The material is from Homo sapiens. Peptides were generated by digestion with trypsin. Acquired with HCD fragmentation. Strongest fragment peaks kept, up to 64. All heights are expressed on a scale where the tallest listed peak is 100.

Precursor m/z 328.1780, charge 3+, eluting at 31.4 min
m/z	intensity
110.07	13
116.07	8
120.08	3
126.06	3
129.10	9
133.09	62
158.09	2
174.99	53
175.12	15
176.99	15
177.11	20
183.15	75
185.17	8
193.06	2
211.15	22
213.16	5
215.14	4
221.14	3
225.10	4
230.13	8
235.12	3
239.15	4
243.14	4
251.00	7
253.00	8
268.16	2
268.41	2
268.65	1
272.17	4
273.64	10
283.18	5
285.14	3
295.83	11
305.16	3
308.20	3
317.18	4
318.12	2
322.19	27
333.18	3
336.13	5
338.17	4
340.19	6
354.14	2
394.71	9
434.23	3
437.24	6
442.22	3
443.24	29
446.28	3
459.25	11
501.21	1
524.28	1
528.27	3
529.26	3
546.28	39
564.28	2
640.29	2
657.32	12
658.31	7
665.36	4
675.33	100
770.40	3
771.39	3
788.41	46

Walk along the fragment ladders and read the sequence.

At charge 3+, a precursor m/z of 328.1780 gives a neutral mass of 981.512 Da.

y ions: C-terminus first, starting mass water plus a proton (19.018):
y1 175.12: +156.10 = R
y2 322.19: +147.07 = F
y3 459.25: +137.06 = H
y4 546.28: +87.03 = S
y5 675.33: +129.05 = E
y6 788.41: +113.08 = L/I
From the end of the y ladder to the whole peptide (MH+): 194.11 = a mass that would fit P + P

b series, reading in from the N-terminus, initial value a proton (1.007):
b? 308.20: +307.19 = unidentified residues
b? 437.24: +129.04 = E
b? 524.28: +87.04 = S
The last b ion falls 440.23 short of MH+ minus water, which corresponds to unidentified residues

Result: <gap 194.11>LESHFR, incomplete where a mass is shown. Leu and Ile weigh the same, so both are written L.

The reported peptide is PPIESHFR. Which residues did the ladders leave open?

194.11: PP, 194.106 by calculation
Its calculated mass is 981.503 Da, and the precursor gives 981.512.

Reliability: very strong
Assigned peaks:
y5 675.33
int. PI-CO 183.15
y6 788.41
y4 546.28
y7 2+ 443.24
y2 322.19
int. PI 211.15
y1 175.12
H immonium 110.07
y5-H2O 657.32
y7 3+ 295.83
y3 459.25
y4 2+ 273.64
y6 2+ 394.71
y3 2+ 230.13
int. PIE 340.19
b4 437.24
int. ESH-H2O 336.13
int. IE-CO 215.14
int. SH 225.10
y5 2+ 338.17
int. IE 243.14
y6-H2O 770.40
y2-NH3 305.16
y7-H2O 2+ 434.23
F immonium 120.08
int. HF 285.14
y4-H2O 528.27
b3 308.20
y6-NH3 771.39
y3-NH3 442.22
y4-NH3 529.26
int. ESH 354.14
int. PIESH 564.28
y1-NH3 158.09
int. ESHF 501.21
b5 524.28